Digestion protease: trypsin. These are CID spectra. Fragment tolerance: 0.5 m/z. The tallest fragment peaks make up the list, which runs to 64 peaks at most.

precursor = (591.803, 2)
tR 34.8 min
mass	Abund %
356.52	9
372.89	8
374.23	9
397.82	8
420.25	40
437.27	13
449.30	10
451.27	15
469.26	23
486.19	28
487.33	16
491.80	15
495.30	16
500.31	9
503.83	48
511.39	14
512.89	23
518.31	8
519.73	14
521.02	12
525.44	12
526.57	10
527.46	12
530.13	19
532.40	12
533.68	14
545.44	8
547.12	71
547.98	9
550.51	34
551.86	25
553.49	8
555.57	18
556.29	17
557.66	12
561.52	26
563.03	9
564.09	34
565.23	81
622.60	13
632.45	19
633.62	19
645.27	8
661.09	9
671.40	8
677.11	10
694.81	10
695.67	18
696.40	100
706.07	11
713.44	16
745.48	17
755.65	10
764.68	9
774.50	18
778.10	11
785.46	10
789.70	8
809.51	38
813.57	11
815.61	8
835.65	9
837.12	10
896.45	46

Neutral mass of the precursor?
It is 1181.591 Da, since (m/z − 1.00728) × 2 gives that value.

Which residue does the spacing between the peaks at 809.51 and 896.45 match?
For a gap of 86.94, the match is serine (S), with residue mass 87.03.

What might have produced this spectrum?
ASQSLLYTDGK (confidence 99%)

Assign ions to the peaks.
420.25 → y4
696.40 → y6
809.51 → y7
896.45 → y8
374.23 → b4
469.26 → b5-H2O

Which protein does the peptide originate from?
Ig-like domain-containing protein (ENSRNOG00000063277, A0A8I6G8P8, Rattus norvegicus), residues 45 to 55 (shared; other genes: 1).

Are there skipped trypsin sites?
None.

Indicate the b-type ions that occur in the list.
b4.

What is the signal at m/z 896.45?
The peak at m/z 896.45 comes from y8, that is, the last 8 residues (SLLYTDGK), charge 1+.